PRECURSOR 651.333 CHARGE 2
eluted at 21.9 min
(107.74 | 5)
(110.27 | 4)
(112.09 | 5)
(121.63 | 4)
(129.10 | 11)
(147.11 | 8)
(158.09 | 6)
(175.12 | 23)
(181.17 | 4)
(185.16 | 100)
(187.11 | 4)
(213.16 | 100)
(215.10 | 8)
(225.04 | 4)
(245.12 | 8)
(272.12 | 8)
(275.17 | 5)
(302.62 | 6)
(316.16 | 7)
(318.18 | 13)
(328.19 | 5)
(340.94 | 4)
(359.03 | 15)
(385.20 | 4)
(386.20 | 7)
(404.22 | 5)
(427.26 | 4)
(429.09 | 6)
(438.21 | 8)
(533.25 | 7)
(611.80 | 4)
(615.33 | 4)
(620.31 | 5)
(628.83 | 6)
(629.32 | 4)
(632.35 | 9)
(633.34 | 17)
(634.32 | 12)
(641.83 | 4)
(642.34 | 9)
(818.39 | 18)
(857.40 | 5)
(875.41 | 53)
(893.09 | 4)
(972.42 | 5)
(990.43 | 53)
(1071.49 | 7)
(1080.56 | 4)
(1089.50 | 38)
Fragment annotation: 147.11 is y1; 275.17 is y2; 404.22 is y3; 533.25 is y4; 818.39 is y7; 875.41 is y8; 438.21 is y8++; 990.43 is y9; 1089.50 is y10; 213.16 is b2; 427.26 is b4; 129.10 is y1-H2O; 386.20 is y3-H2O; 857.40 is y8-H2O; 972.42 is y9-H2O; 1071.49 is y10-H2O; 185.16 is a2; 187.11 is int VD-CO; 215.10 is int VD; 272.12 is int VDG
Proposed peptide: VLVDGPSTEEQK (0.99)
Molecular formula: C55H92N14O22
Share of listed intensity explained: 69%
Species: Aspergillus brasiliensis
Residues the ladder does not order: V1-L2, P6-T8

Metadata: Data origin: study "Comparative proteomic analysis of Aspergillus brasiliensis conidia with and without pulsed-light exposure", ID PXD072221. The sample was prepared from Aspergillus brasiliensis CBS 101740. The proteins had been digested by trypsin. The data come from Q Exactive HF.